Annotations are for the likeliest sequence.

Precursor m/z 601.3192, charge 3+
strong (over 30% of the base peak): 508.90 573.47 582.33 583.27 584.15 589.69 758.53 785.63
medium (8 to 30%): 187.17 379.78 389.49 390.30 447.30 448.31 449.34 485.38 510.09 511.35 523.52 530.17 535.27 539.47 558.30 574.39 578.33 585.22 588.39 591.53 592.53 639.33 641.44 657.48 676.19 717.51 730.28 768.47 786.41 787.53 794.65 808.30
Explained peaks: y6 = 717.51, y9++ +PSD = 508.90, y10++ +E = 573.47, y14++ = 794.65, b5 = 558.30, b6 +V = 657.48, b6-H2O = 639.33, b7-H2O = 768.47, b12-H2O++ = 641.44, a2 = 187.17
Best hit: TITLEVEPSDTIE[Methyl]NVK
Assignment confidence: 35%
Precursor neutral mass: 1800.936 Da

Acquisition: The sample was sourced from Homo sapiens. The sample: strain: HEK293T; material: cells; extract: anti-HA immunoprecipitate. Proteins were proteolysed with trypsin. How were the spectra acquired? On LTQ Orbitrap Elite, using CID. Fragments were measured at unit resolution, so match them within 0.5 m/z.